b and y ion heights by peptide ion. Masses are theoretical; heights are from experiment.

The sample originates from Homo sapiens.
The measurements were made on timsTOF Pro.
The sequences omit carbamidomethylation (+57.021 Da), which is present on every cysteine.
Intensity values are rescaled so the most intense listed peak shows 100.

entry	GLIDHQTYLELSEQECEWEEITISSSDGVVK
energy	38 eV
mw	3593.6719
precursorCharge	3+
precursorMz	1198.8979
246.181[81] "y(2)"
402.271[69] "y(4)"
604.330[40] "y(6)"
617.830[100] "y(12)^2"
642.335[78] "b(11)^2"
682.351[60] "y(13)^2"
691.362[50] "y(7)"
750.372[91] "b(13)^2"
778.394[69] "y(8)"
878.923[55] "b(15)^2"
891.478[64] "y(9)"
928.452[8] "b(8)"
958.938[82] "b(16)^2"
992.526[48] "y(10)"
1023.460[60] "b(17)^2"
1041.536[31] "b(9)"
1105.610[95] "y(11)"
1112.999[93] "y(19)^2"
1170.579[68] "b(10)"
1181.021[52] "b(19)^2"
1245.542[56] "b(20)^2"
1283.663[30] "b(11)"
1302.084[86] "b(21)^2"

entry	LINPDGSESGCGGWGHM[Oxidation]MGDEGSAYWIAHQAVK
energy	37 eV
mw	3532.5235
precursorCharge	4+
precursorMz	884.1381
227.175[59] "b(2)"
341.218[49] "b(3)"
445.277[41] "y(4)"
558.303[29] "y(9)^2"
582.336[49] "y(5)"
653.373[44] "y(6)"
766.457[30] "y(7)"
812.844[85] "b(16)^2"
816.394[32] "y(15)^2"
886.362[100] "b(17)^2"
952.536[34] "y(8)"
955.432[41] "y(17)^2"
970.448[62] "b(10)"

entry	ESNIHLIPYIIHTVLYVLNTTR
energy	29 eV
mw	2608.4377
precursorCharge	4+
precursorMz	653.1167
352.208[53] "y(6)^2"
377.214[25] "y(3)"
491.257[100] "y(4)"
581.268[10] "b(5)"
604.341[99] "y(5)"
694.352[40] "b(6)"
703.410[43] "y(6)"
715.412[35] "y(12)^2"
766.417[32] "b(13)^2"
807.436[79] "b(7)"
815.951[49] "b(14)^2"
866.473[23] "y(7)"
872.493[43] "b(15)^2"
902.012[44] "y(15)^2"
954.025[32] "b(16)^2"
979.557[28] "y(8)"
1003.559[52] "b(17)^2"
1067.552[26] "b(9)"
1078.625[29] "y(9)"
1293.720[31] "b(11)"

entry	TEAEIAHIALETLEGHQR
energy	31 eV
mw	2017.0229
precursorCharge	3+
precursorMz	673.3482
231.098[35] "b(2)"
302.135[37] "b(3)"
313.654[56] "y(5)^2"
420.720[35] "y(7)^2"
431.177[22] "b(4)"
433.224[29] "b(8)^2"
440.236[17] "y(3)"
468.743[28] "b(9)^2"
485.241[30] "y(8)^2"
497.258[19] "y(4)"
525.285[24] "b(10)^2"
544.261[44] "b(5)"
577.302[32] "y(10)^2"
589.806[32] "b(11)^2"
615.298[33] "b(6)"
626.300[100] "y(5)"
640.330[30] "b(12)^2"
696.872[26] "b(13)^2"
702.373[12] "y(12)^2"
737.892[26] "y(13)^2"
739.385[15] "y(6)"
752.357[22] "b(7)"
794.434[40] "y(14)^2"
840.432[39] "y(7)"
858.955[29] "y(15)^2"
865.441[11] "b(8)"
894.474[64] "y(16)^2"
936.479[14] "b(9)"
958.995[18] "y(17)^2"
969.475[16] "y(8)"
1049.563[14] "b(10)"
1082.559[37] "y(9)"
1153.596[15] "y(10)"
1178.605[21] "b(11)"
1266.680[7] "y(11)"

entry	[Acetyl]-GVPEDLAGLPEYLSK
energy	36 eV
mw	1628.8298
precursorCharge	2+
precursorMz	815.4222
296.160[89] "b(3)"
425.203[32] "b(4)"
540.230[100] "b(5)"
653.314[17] "b(6)"
781.373[35] "b(8)"
849.472[83] "y(7)"
977.530[66] "y(9)"
1090.614[54] "y(10)"

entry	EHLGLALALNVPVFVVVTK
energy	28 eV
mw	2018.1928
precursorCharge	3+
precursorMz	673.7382
347.229[50] "y(3)"
380.193[70] "b(3)"
403.232[63] "b(8)^2"
444.781[91] "y(8)^2"
446.297[100] "y(4)"
459.774[53] "b(9)^2"
494.315[70] "y(9)^2"
516.795[79] "b(10)^2"
545.366[67] "y(5)"
566.330[54] "b(11)^2"
614.856[47] "b(12)^2"
621.336[34] "b(6)"
643.398[69] "y(12)^2"
692.434[45] "y(6)"
734.420[50] "b(7)"
791.503[52] "y(7)"
805.457[39] "b(8)"
888.555[66] "y(8)"
918.541[18] "b(9)"
987.624[25] "y(9)"
1032.584[38] "b(10)"
1101.667[59] "y(10)"
1131.652[33] "b(11)"

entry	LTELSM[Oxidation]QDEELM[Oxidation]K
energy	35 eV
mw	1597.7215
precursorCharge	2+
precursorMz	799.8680
344.182[63] "b(3)"
407.232[57] "y(3)"
457.266[96] "b(4)"
544.298[61] "b(5)"
665.317[17] "y(5)"
691.333[54] "b(6)"
780.344[100] "y(6)"
819.392[68] "b(7)"
908.403[50] "y(7)"
1055.438[42] "y(8)"
1063.461[29] "b(9)"
1142.470[33] "y(9)"
1192.504[7] "b(10)"
1255.554[58] "y(10)"
1384.597[31] "y(11)"

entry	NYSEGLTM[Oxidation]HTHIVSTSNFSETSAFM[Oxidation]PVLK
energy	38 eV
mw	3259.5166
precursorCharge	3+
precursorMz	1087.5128
551.210[100] "b(5)"
908.491[93] "y(8)"
1009.539[61] "y(9)"
1018.463[32] "b(18)^2"
1138.581[39] "y(10)"

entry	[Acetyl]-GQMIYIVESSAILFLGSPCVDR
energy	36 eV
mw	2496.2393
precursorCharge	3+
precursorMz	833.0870
389.214[60] "y(3)"
395.679[86] "y(7)^2"
525.755[57] "y(9)^2"
582.298[58] "y(10)^2"
748.370[100] "b(6)"
790.351[50] "y(7)"
1050.504[50] "y(9)"
1163.588[33] "y(10)"

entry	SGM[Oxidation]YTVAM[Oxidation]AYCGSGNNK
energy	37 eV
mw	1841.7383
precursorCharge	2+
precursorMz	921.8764
556.207[84] "b(5)"
655.276[100] "b(6)"
736.304[49] "y(7)"
873.348[78] "b(8)"
899.368[76] "y(8)"
944.385[61] "b(9)"
1388.593[70] "y(13)"

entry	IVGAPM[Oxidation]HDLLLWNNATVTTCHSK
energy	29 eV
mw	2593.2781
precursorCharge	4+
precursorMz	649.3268
213.160[63] "b(2)"
270.181[56] "b(3)"
341.218[51] "b(4)"
371.204[86] "y(3)"
416.703[59] "y(7)^2"
467.227[73] "y(8)^2"
475.742[83] "b(9)^2"
502.745[90] "y(9)^2"
531.234[29] "y(4)"
532.284[100] "b(10)^2"
588.826[46] "b(11)^2"
616.788[78] "y(11)^2"
632.282[58] "y(5)"
681.866[56] "b(12)^2"
709.828[59] "y(12)^2"
733.330[51] "y(6)"
738.887[31] "b(13)^2"
766.370[36] "y(13)^2"
832.398[44] "y(7)"
837.392[45] "b(8)"
933.446[79] "y(8)"
950.476[31] "b(9)"
1004.483[52] "y(9)"
1005.497[51] "y(17)^2"
1063.560[25] "b(10)"
1118.526[30] "y(10)"
1362.724[74] "b(12)"

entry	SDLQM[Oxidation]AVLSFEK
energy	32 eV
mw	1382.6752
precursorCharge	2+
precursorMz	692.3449
316.150[43] "b(3)"
423.224[56] "y(3)"
444.209[5] "b(4)"
510.256[56] "y(4)"
591.244[15] "b(5)"
623.340[100] "y(5)"
662.281[32] "b(6)"
722.408[57] "y(6)"
761.350[28] "b(7)"
793.445[43] "y(7)"
874.434[22] "b(8)"
940.481[65] "y(8)"
1068.539[34] "y(9)"